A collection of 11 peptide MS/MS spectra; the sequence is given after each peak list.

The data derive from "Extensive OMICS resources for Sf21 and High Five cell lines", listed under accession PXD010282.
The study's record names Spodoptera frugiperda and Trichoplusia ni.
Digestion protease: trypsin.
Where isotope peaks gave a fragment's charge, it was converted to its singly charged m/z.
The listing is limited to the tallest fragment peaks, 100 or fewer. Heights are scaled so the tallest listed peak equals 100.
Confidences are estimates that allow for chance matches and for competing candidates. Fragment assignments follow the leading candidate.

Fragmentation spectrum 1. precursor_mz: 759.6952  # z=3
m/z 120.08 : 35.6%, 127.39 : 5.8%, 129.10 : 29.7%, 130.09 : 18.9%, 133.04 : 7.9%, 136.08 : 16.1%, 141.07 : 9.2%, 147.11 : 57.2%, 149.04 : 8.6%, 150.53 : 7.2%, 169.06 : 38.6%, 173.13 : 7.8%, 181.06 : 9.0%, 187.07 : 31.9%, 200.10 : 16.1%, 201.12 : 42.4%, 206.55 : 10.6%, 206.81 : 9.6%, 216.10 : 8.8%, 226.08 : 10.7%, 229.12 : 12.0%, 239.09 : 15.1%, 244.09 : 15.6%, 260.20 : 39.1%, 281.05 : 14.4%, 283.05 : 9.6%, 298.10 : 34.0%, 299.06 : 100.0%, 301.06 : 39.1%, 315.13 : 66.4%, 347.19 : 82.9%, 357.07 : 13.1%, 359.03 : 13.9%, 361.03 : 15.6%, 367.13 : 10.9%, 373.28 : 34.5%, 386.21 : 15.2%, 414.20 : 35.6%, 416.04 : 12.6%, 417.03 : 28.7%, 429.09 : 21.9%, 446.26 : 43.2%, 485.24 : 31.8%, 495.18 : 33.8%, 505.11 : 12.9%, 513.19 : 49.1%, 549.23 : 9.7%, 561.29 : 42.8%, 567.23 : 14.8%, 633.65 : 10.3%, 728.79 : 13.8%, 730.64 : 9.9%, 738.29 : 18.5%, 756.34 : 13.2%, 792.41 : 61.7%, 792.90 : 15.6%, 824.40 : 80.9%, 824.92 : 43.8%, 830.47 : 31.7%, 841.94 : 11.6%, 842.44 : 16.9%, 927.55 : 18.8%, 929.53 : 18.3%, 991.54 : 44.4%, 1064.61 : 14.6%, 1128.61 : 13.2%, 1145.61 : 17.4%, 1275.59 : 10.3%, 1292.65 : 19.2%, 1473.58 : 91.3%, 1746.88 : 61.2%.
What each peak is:
  147.11 y1+ +K
  260.20 y2+ +L
  373.28 y3+ +L
  991.54 y9+
  1128.61 y10+ +H
  824.40 y14++
  1746.88 y15+ +V
  187.07 b2+ +EG
  129.10 y1-H2O+
  130.09 y1-NH3+
  927.55 y9-CH4SO+
  1064.61 y10-CH4SO+
  792.41 y14-CH4SO++
  169.06 b2-H2O+
  298.10 b3-H2O+
  513.19 b5-H2O+
  120.08 immonium F
Putative peptide: EGENTVDQEFHGLDM[Oxidation]SVLLK
P(correct): 90%
Next best: none
Taxon: Trichoplusia ni
Neutral mass: 2276.064 Da

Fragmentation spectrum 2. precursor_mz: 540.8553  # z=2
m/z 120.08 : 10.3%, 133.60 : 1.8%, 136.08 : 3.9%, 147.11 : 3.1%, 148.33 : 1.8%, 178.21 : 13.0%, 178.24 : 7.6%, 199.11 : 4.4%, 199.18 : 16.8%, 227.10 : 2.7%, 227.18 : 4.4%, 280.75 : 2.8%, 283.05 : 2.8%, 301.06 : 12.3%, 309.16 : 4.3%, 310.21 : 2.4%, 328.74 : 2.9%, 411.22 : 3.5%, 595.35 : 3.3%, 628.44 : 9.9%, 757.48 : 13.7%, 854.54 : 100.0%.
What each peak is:
  147.11 y1+ +K
  628.44 y6+
  757.48 y7+ +E
  854.54 y8+ +P
  227.18 b2+ +LL
  199.18 a2+
  199.11 int(PE-CO)
  227.10 int(PE)
  411.22 int(PELA)
  595.35 int(PELALA)
Putative peptide: LLPELALALK
P(correct): 90%
Next best: none
Taxon: Trichoplusia ni
Neutral mass: 1079.696 Da

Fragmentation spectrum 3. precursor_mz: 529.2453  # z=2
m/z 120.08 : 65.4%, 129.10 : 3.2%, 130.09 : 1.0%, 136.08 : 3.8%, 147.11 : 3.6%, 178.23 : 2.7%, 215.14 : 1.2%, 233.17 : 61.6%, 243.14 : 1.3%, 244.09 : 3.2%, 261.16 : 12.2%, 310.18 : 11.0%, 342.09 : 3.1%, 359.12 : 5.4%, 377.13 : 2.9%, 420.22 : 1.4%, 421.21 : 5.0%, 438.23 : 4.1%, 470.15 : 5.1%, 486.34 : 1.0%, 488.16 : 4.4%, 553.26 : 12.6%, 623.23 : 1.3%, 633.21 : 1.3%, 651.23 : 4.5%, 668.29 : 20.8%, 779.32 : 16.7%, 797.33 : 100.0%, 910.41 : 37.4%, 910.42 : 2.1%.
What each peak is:
  147.11 y1+ +K
  310.18 y2+ +Y
  438.23 y3+ +Q
  553.26 y4+ +D
  668.29 y5+ +D
  797.33 y6+ +E
  910.41 y7+ +L
  261.16 b2+ +FL
  129.10 y1-H2O+
  130.09 y1-NH3+
  420.22 y3-H2O+
  421.21 y3-NH3+
  779.32 y6-H2O+
  233.17 a2+
  215.14 int(LE-CO)
  243.14 int(LE)
  244.09 int(DQ)
  359.12 int(DDQ)
  488.16 int(EDDQ)
  120.08 immonium F
  136.08 immonium Y
Putative peptide: FLEDDQYK
P(correct): 99%
Next best: none
Neutral mass: 1056.476 Da

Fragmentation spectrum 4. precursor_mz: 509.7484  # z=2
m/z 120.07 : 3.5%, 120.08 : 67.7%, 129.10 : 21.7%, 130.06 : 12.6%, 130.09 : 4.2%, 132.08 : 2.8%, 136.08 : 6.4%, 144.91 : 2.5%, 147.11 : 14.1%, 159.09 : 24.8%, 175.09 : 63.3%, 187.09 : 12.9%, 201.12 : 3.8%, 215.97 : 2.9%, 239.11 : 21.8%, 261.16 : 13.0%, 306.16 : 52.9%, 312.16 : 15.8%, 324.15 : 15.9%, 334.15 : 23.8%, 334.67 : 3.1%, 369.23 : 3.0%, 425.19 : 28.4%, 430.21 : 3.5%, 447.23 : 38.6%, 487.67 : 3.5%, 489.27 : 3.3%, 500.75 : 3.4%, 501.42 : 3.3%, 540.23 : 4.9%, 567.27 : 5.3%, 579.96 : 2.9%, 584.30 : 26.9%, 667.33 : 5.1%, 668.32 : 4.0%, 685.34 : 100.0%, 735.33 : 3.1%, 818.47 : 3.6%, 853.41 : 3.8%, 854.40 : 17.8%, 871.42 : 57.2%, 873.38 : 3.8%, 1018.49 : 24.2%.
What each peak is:
  147.11 y1+ +K
  261.16 y2+ +N
  447.23 y3+ +W
  584.30 y4+ +H
  685.34 y5+ +T
  871.42 y6+ +W
  334.15 b2+ +FW
  129.10 y1-H2O+
  130.09 y1-NH3+
  430.21 y3-NH3+
  567.27 y4-NH3+
  667.33 y5-H2O+
  668.32 y5-NH3+
  853.41 y6-H2O+
  854.40 y6-NH3+
  306.16 a2+
  500.75 parent-H2O++
  1018.49 parent+
  239.11 int(TH)
  324.15 int(HW)
  425.19 int(WTH)
  120.08 immonium F
  159.09 immonium W
Putative peptide: FWTHWNK
P(correct): 99%
Next best: none
Neutral mass: 1017.482 Da

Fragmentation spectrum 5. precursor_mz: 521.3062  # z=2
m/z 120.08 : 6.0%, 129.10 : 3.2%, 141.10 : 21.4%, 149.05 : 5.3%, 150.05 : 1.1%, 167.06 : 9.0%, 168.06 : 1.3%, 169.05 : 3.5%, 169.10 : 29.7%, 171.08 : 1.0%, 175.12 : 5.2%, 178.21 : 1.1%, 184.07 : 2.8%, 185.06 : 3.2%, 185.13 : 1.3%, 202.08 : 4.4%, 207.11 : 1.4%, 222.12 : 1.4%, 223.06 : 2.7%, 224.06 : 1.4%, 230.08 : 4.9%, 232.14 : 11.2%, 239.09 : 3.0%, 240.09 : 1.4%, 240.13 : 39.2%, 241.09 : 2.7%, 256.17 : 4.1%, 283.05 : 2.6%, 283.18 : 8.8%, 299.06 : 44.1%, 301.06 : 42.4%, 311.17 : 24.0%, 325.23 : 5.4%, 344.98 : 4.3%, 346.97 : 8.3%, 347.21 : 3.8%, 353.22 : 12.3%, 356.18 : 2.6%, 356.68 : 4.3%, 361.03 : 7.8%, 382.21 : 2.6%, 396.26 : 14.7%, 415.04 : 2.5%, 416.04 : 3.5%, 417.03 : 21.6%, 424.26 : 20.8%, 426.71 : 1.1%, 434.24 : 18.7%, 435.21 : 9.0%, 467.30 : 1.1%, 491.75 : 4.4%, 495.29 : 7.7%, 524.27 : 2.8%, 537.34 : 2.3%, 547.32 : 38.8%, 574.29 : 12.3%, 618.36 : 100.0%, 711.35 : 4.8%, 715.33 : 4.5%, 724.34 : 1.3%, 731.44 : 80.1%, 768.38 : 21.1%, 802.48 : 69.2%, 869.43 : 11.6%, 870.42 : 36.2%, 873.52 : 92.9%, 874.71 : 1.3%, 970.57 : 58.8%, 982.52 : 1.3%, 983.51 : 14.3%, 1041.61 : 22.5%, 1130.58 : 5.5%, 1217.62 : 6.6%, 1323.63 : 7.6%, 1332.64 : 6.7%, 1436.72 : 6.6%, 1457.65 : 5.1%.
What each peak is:
  175.12 y1+ +R
  347.21 y3+ +AT
  434.24 y4+ +S
  547.32 y5+ +L
  618.36 y6+ +A
  731.44 y7+ +L
  802.48 y8+ +A
  873.52 y9+ +A
  970.57 y10+ +P
  169.10 b2+ +AP
  240.13 b3+ +A
  311.17 b4+ +A
  424.26 b5+ +L
  495.29 b6+ +A
  222.12 b3-H2O+
  141.10 a2+
  283.18 a4+
  396.26 a5+
  467.30 a6+
  1041.61 parent+
  185.13 int(AL)
  256.17 int(AAL)
  353.22 int(PAAL)
  537.34 int(PAALAL)
Putative peptide: APAALALSATR
P(correct): 99%
Next best: none
Taxon: Trichoplusia ni
Neutral mass: 1040.598 Da

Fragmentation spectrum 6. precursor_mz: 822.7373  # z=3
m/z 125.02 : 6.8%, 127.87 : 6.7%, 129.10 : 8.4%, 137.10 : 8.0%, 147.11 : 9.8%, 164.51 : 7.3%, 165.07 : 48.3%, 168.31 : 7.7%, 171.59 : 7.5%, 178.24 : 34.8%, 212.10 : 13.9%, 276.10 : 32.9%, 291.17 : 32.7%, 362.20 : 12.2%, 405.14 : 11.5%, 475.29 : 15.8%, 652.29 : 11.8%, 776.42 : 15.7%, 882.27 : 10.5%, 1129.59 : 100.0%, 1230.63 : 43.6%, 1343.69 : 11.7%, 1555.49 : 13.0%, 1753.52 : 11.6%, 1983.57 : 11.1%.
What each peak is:
  147.11 y1+ +K
  291.17 y3+ +SG
  362.20 y4+ +A
  475.29 y5+ +I
  776.42 y8+ +ATE
  1129.59 y11+ +PQQ
  1230.63 y12+ +T
  276.10 b2+ +M[Oxidation]Q
  405.14 b3+ +E
  129.10 y1-H2O+
  212.10 b2-CH4SO+
Putative peptide: M[Oxidation]QEGTYIFHLTPQQATEIASGK
P(correct): 90%
Next best: none
Taxon: Trichoplusia ni
Neutral mass: 2465.190 Da

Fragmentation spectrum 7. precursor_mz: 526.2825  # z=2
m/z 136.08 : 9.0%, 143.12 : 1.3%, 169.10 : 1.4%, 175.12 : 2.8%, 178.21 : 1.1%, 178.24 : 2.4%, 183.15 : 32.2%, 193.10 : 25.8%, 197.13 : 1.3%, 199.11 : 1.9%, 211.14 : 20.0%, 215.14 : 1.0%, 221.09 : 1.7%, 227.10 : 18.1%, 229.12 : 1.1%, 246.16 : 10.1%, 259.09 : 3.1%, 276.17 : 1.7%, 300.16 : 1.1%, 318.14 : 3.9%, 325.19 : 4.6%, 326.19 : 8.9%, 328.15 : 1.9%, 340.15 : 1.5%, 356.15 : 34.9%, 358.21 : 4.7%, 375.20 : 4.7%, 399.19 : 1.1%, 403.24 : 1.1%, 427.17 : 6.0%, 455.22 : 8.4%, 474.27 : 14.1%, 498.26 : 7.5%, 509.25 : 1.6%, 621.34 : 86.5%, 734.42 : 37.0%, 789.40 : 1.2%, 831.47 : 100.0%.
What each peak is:
  175.12 y1+ +R
  246.16 y2+ +A
  375.20 y3+ +E
  474.27 y4+ +V
  621.34 y5+ +F
  734.42 y6+ +L
  831.47 y7+ +P
  221.09 b2+ +GY
  318.14 b3+ +P
  193.10 a2+
  183.15 int(PL-CO)
  211.14 int(PL)
  229.12 int(VE)
  300.16 int(VEA)
  358.21 int(PLF)
  136.08 immonium Y
Putative peptide: GYPLFVEAR
P(correct): 99%
Next best: none
Taxon: Trichoplusia ni
Neutral mass: 1050.550 Da

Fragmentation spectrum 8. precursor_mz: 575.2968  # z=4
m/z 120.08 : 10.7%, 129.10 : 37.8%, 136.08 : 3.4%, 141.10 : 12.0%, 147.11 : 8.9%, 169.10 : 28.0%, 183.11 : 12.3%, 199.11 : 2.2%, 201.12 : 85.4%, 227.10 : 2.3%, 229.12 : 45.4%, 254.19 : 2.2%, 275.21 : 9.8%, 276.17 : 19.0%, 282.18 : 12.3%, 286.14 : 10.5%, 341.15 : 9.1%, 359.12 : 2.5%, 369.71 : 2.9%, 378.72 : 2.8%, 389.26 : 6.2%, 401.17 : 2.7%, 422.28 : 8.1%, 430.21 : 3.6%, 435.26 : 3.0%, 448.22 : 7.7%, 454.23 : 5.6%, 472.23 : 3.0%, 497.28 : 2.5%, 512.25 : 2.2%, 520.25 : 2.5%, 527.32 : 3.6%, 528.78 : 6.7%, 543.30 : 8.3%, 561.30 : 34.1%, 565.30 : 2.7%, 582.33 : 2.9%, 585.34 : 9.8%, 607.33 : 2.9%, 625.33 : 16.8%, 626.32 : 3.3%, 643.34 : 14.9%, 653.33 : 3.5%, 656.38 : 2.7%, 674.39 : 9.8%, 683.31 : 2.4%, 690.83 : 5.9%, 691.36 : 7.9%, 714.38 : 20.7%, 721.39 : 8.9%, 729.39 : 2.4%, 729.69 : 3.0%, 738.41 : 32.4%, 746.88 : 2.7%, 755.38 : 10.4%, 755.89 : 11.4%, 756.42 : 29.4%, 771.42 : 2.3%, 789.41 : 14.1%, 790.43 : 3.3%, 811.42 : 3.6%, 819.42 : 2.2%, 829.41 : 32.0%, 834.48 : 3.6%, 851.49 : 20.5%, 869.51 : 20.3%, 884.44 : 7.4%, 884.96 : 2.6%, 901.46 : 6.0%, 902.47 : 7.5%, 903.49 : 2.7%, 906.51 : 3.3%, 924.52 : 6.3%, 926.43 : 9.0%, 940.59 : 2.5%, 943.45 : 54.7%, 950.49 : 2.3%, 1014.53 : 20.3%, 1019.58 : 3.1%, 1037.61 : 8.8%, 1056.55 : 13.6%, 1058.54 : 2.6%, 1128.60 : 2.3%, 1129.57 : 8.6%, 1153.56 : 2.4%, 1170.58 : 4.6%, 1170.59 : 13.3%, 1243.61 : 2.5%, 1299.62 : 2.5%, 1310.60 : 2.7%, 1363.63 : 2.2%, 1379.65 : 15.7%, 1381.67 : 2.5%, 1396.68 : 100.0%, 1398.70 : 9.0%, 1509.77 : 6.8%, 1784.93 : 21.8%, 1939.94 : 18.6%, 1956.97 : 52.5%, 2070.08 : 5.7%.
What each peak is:
  147.11 y1+ +K
  275.21 y2+ +K
  422.28 y3+ +F
  585.34 y4+ +Y
  714.38 y5+ +E
  829.41 y6+ +D
  943.45 y7+ +N
  472.23 y7++
  1056.55 y8+ +L
  528.78 y8++
  1170.58 y9+ +N
  1299.62 y10+ +E
  1396.68 y11+ +P
  1509.77 y12+ +L
  755.38 y12++
  819.42 y13++ +K
  1784.93 y14+ +F
  950.49 y15++ +D
  1956.97 y16+ +G
  2070.08 y17+ +L
  229.12 b2+ +ID
  789.41 b7+
  1128.60 b10+ +LPE
  129.10 y1-H2O+
  926.43 y7-NH3+
  1153.56 y9-NH3+
  1379.65 y11-NH3+
  746.88 y12-NH3++
  884.44 y14-NH3++
  1939.94 y16-NH3+
  771.42 b7-H2O+
  201.12 a2+
  199.11 int(PE-CO)
  227.10 int(PE)
  276.17 int(FK)
  286.14 int(DLG)
  341.15 int(PEN)
  359.12 int(NDE)
  389.26 int(FKL)
  401.17 int(DLGD)
  448.22 int(GDFK)
  454.23 int(LPEN)
  120.08 immonium F
  136.08 immonium Y
  755.89 y12++ M+1
Putative peptide: IDLGDFKLPENLNDEYFKK
P(correct): 99%
Next best: none
Taxon: Trichoplusia ni
Neutral mass: 2297.158 Da

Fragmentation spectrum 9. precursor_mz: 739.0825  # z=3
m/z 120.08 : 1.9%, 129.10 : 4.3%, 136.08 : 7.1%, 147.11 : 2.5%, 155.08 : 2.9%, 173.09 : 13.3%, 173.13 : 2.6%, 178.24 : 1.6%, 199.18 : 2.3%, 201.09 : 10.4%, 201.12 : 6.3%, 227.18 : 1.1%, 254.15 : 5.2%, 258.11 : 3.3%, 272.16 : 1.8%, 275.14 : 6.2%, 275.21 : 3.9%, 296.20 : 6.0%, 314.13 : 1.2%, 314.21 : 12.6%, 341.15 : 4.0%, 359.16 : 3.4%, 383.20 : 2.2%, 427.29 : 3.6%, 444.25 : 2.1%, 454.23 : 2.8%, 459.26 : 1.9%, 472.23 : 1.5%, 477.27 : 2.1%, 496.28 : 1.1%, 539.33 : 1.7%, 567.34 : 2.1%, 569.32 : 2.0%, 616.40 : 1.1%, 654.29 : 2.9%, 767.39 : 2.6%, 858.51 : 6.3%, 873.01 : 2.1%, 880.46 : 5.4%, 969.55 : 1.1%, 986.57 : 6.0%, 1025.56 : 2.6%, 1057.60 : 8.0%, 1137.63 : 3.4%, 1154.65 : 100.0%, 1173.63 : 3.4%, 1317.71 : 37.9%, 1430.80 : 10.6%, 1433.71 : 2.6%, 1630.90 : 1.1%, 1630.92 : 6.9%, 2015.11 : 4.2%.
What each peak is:
  147.11 y1+ +K
  275.21 y2+ +K
  616.40 y5+ +DLI
  858.51 y7+ +NQ
  986.57 y8+ +Q
  1057.60 y9+ +A
  1154.65 y10+ +P
  1317.71 y11+ +Y
  1430.80 y12+ +L
  1630.92 y14+ +SL
  201.09 b2+ +AE
  258.11 b3+ +G
  359.16 b4+ +T
  472.23 b5+ +L
  129.10 y1-H2O+
  969.55 y8-NH3+
  1137.63 y10-NH3+
  569.32 y10-NH3++
  341.15 b4-H2O+
  454.23 b5-H2O+
  173.09 a2+
  444.25 a5+
  173.13 int(IS-CO)
  199.18 int(LI-CO)
  201.12 int(IS)
  227.18 int(LI)
  254.15 int(GTL-H2O)
  272.16 int(GTL)
  296.20 int(LIS-H2O)
  314.21 int(LIS)
  427.29 int(LISL)
  477.27 int(SLLY)
  654.29 int(PAQNQD)
  136.08 immonium Y
Putative peptide: AEGTLISLLYPAQNQDLIKK
P(correct): 99%
Next best: none
Taxon: Trichoplusia ni
Neutral mass: 2214.226 Da

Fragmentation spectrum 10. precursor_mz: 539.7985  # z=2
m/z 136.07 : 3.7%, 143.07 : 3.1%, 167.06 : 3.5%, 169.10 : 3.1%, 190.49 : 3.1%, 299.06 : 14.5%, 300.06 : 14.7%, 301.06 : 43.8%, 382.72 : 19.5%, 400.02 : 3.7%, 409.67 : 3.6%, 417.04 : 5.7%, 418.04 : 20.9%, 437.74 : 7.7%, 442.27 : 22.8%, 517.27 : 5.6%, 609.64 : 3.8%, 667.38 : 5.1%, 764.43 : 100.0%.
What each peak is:
  442.27 y4+
  667.38 y6+ +PQ
  764.43 y7+ +P
  382.72 y7++
  437.74 y8-H2O++
  169.10 b2-H2O+
  517.27 int(PPQPP)
Putative peptide: VSQPPQPPTK
P(correct): 90%
Next best: none
Taxon: Trichoplusia ni
Neutral mass: 1077.582 Da

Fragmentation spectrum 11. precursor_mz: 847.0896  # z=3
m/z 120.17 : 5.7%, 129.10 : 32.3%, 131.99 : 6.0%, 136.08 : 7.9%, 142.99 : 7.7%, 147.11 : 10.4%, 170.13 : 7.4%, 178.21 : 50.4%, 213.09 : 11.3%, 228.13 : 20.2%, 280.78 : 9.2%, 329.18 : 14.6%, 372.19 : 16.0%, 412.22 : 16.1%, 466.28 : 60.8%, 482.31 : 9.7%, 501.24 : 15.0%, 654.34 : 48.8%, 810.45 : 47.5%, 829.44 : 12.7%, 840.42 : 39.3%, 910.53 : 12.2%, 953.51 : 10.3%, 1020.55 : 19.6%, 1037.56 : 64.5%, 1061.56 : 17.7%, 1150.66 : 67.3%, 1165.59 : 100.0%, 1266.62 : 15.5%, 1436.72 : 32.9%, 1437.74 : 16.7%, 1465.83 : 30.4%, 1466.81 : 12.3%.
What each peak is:
  466.28 y4+
  654.34 y6+ +GM
  840.42 y7+ +W
  953.51 y8+ +L
  1165.59 y10+ +PD
  1266.62 y11+ +T
  1061.56 b10+
Putative peptide: VPPRPM[Oxidation]PGVNPDTPDLWGMPPPR
P(correct): 90%
Next best: none
Neutral mass: 2538.247 Da